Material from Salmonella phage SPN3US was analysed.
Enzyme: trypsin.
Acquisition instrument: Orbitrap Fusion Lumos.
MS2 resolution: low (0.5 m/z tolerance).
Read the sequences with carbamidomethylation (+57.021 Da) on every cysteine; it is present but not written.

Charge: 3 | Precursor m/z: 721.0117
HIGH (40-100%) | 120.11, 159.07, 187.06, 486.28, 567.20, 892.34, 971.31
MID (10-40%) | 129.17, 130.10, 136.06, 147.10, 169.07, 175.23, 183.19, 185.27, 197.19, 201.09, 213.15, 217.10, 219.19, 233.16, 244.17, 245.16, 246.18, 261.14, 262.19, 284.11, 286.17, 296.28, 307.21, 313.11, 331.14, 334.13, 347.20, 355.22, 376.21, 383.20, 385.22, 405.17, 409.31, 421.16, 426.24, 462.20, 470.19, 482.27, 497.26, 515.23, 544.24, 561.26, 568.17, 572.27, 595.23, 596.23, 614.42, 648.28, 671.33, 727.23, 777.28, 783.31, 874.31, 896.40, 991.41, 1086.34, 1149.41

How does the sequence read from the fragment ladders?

The neutral mass calculated from the precursor m/z 721.0117 and charge 3+ is 2160.013 Da.

The y series goes from the C-terminus, and its starting value is water plus a proton (19.018):
y1 147.10: +128.08 = K/Q
y2 307.21: +160.11 = C(+57.02)
y3 470.19: +162.98 = Y
y4 567.20: +97.01 = P
y5 727.23: +160.03 = C(+57.02)
y6 874.31: +147.08 = F
y7 971.31: +97.00 = P
y8 1086.34: +115.03 = D
What is left from the last y ion to MH+: 1074.68 = an unassigned stretch

From a start of one proton (1.007), the b ions read from the N-terminal end:
b? 187.06: +186.05 = tentatively W, or A + D, or E + G, or S + V, order unknown
b? 284.11: +97.05 = P
b? 383.20: +99.09 = V
b? 482.27: +99.07 = V
b? 595.23: +112.96 = L/I

Joining the ladders at b 595.23 and y 1086.34: 480.46 = an unassigned stretch

These singly charged ions give only part of the sequence: (186.05 Da)PVVL(480.46 Da)DPFCPYC(K/Q). Each L may be isoleucine.

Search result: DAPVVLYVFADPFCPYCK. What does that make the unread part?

- DA: calculated 186.064, observed 186.05
- YVFA: calculated 480.237, observed 480.46
Its calculated mass is 2160.006 Da, and the precursor gives 2160.013.

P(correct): 99%
What each peak is: imm F at 120.11 | y4 at 567.20 | y7 at 971.31 | y7++ at 486.28 | a2 at 159.07 | b2 at 187.06 | y5 at 727.23 | imm Y at 136.06 | b2-H2O at 169.07 | b3 at 284.11 | y2 at 307.21 | y6 at 874.31 | b5 at 482.27 | b4 at 383.20 | b6 at 595.23 | y1-H2O at 129.17 | y1 at 147.10 | y8 at 1086.34 | y4 13C at 568.17 | y3 at 470.19